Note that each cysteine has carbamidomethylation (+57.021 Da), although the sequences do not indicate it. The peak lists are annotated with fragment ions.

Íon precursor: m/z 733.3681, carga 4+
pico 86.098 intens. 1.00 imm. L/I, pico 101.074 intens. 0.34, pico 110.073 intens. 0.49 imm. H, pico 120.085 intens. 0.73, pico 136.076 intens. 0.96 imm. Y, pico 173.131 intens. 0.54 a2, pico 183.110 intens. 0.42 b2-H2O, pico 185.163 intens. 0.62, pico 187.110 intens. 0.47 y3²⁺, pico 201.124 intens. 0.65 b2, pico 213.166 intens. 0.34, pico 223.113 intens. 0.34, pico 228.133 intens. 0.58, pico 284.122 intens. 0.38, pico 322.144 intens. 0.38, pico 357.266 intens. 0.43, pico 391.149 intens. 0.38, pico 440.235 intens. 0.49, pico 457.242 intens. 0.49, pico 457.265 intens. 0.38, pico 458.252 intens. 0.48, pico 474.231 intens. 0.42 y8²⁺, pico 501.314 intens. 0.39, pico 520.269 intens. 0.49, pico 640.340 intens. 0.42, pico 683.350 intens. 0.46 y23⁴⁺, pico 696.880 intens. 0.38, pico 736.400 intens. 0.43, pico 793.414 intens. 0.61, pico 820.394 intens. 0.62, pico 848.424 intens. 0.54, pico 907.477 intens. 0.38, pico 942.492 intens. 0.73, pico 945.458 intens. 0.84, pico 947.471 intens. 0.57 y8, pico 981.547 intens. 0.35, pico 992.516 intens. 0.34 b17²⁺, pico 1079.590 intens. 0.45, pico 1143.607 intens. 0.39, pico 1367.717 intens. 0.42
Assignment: SISFTNMVSVDERLIYKPHPQDPEK
Assignment confidence: 45%
Measured neutral mass: 2929.443 Da

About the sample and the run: The sample was prepared from Homo sapiens. Tryptic peptides from 4 µg cell lysate, injected onto 2 m monolithic silica C18 capillary column (100 µm i.d.), 8 h gradient at 500 nL/min, TripleTOF 5600. Recorded for this sample: material: induced pluripotent stem cells; strain: 32R1-P32. Enzymatic digestion was performed using trypsin. Instrument: TripleTOF 5600.